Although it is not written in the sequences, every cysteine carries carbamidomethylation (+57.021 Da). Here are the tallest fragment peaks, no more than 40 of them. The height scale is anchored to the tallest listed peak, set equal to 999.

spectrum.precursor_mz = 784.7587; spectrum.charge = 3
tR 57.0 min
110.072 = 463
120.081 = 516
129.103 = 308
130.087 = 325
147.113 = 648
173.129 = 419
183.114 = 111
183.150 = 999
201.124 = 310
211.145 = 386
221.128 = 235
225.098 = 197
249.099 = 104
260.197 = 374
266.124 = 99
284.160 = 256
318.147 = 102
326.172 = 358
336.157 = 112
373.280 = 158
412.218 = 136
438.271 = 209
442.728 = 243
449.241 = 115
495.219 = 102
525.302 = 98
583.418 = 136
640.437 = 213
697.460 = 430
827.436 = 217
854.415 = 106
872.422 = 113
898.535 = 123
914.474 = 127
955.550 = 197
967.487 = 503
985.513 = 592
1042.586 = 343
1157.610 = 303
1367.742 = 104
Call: ISTFLQHSAPIDSGNSGGPLLIK - very high, 99%
Monoisotopic mass: 2351.2485 Da | Precursor mass error: +2.4 ppm | Source protein: Uncharacterized protein (HMPREF9195_01399, A0AA87NSL4)
Ion assignments: 110.072: Imm-H; 120.081: Imm-F; 129.103: y1-H2O; 130.087: y1-NH3; 147.113: y1; 173.129: a2; 183.114: b2-H2O; 183.150: int. PI-CO; 201.124: b2; 211.145: int. PI; 225.098: int. HS; 260.197: y2; 266.124: int. QH; 284.160: b3-H2O; 318.147: int. STF-H2O; 326.172: int. PID; 336.157: int. STF; 373.280: y3; 449.241: b4; 583.418: y5; 640.437: y6; 697.460: y7; 827.436: b7; 898.535: y9; 914.474: b8; 955.550: y10; 967.487: b9-H2O; 985.513: b9; 1042.586: y11; 1157.610: y12; 1367.742: y14

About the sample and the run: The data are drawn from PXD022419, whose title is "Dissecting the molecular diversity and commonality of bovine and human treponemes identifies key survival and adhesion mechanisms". Sample conditions: material: cell pellet. Digestion enzyme: trypsin. These spectra were measured on Q Exactive.